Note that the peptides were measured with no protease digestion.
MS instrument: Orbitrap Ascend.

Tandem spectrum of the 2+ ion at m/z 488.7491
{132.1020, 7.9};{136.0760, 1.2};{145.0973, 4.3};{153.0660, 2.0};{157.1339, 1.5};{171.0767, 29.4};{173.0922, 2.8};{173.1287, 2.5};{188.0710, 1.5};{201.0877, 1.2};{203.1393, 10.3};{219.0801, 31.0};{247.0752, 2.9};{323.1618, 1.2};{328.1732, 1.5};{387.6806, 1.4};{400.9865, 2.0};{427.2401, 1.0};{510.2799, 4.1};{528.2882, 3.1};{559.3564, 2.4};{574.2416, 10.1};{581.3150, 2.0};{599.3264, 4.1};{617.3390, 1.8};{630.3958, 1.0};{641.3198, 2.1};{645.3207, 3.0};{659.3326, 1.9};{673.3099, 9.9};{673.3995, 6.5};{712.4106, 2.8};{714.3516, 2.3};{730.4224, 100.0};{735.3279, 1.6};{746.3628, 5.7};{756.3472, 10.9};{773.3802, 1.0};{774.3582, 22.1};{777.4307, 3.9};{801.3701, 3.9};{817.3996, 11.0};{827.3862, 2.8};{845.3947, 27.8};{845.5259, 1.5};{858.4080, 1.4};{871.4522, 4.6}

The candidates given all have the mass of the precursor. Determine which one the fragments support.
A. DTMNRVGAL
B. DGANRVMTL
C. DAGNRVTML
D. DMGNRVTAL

Final answer: D, DMGNRVTAL. Matched ions (b and y): 5 for A, 2 for B, 3 for C and 11 for D.

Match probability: 99%
Matched peaks: 730.42: y7; 219.08: a2; 845.39: b8; 774.36: b7; 817.40: a8; 756.35: b7-H2O; 203.14: y2; 574.24: b5; 673.31: b6; 132.10: y1; 673.40: y6; 746.36: a7; 145.10: int TA-CO; 247.08: b2; 827.39: b8-H2O; 173.09: int TA; 712.41: y7-H2O; 559.36: y5; 328.17: int GNR; 387.68: b7^2; 427.24: int GNRV